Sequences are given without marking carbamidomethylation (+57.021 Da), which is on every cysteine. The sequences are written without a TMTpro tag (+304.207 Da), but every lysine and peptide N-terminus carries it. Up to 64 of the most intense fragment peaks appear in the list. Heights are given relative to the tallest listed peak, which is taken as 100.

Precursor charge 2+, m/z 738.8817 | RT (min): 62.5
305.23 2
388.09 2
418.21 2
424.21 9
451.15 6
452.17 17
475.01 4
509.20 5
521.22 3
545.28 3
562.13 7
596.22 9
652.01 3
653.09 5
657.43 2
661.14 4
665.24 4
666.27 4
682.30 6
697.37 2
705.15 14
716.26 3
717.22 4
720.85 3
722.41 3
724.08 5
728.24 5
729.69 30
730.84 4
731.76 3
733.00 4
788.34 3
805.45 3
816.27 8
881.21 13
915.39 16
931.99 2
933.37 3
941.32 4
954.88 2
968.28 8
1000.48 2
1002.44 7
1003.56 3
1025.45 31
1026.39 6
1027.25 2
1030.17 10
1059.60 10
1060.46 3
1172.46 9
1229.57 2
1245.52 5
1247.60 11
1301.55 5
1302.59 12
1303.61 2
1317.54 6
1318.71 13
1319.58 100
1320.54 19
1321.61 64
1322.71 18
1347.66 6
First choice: FGSGYVSGWGR (99%)
PTMs: only the fixed ones; Formula: C62[13C]7H98N16[15N]2O18; Error: +0.4 ppm; Intensity explained: 36%; Bonds covered: 9 of 10; From protein: Coagulation factor IX (F9, P00740)
Peak annotations:
* 1025.45 = y10
* 729.69 = prec-H2O^2
* 452.17 = b1
* 915.39 = b6
* 881.21 = y8
* 1302.59 = b10
* 1059.60 = b8
* 596.22 = b3
* 424.21 = a1
* 968.28 = y9
* 816.27 = b5
* 562.13 = y5
* 1002.44 = b7
* 1026.39 = y10 13C
* 1245.52 = b9
* 509.20 = b2
* 475.01 = y4
* 661.14 = y6
* 788.34 = a5
* 1060.46 = b8 13C
* 1003.56 = b7 13C
* 1303.61 = b10 13C
* 418.21 = y3

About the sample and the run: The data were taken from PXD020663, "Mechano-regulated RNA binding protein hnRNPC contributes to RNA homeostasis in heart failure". Organism: Homo sapiens. Protein digestion was performed with trypsin. Setup: Orbitrap Fusion Lumos, CID. Expect fragment mass errors of up to 0.5 m/z.